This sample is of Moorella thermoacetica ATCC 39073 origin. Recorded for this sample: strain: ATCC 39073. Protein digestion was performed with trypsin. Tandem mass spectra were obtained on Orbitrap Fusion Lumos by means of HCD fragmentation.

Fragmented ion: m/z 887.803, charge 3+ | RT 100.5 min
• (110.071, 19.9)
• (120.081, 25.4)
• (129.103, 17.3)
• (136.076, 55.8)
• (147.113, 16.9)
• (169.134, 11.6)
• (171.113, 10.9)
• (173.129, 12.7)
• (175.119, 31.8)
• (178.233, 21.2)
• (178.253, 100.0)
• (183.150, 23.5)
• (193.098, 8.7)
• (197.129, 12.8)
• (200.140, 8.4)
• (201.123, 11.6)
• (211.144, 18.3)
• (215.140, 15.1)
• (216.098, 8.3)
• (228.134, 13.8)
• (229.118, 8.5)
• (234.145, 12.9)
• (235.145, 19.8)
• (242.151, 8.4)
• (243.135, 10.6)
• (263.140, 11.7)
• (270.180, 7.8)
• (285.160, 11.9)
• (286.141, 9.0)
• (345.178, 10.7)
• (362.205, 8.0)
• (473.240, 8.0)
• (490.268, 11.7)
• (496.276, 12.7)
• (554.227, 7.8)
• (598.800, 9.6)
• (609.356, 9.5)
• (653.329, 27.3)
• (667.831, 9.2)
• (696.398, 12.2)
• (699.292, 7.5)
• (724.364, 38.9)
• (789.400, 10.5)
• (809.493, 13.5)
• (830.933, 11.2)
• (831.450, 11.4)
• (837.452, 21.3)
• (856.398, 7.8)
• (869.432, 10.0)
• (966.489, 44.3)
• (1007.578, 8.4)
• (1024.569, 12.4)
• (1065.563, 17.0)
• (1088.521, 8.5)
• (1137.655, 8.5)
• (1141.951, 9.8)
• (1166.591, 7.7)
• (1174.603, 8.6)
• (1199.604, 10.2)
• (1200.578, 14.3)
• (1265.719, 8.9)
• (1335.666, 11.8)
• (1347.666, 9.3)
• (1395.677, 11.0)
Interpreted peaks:
147.113	y1+
234.145	y2+
362.205	y3+
490.268	y4+
653.329	y5+
724.364	y6+
837.452	y7+
966.489	y8+
1065.563	y9+
1166.591	y10+
1395.677	y12+
211.144	b2+
496.276	b5+
609.356	b6+
696.398	b7+
809.493	b8+
1024.569	b10+
1137.655	b11+
1265.719	b12+
129.103	y1-H2O+
345.178	y3-NH3+
473.240	y4-NH3+
183.150	a2+
173.129	int. SL-CO
201.123	int. SL
215.140	int. EI-CO
216.098	int. QS
229.118	int. VE
242.151	int. LQ
243.135	int. EI
286.141	int. PTS
136.076	immonium Y
Possible peptides:
  LPPTSLSLQSLQDNTVEIAYQQSK picked at isotope +1 (very likely)
Molecular formula: C116H190N30O41
Share of listed intensity explained: 52%
Cleavages seen: 18 of 23
Neutral mass: 2660.387 Da (M+1 peak)
Stretches of unproven order: L1-P2, P3-S5, Q9-S10, D13-N14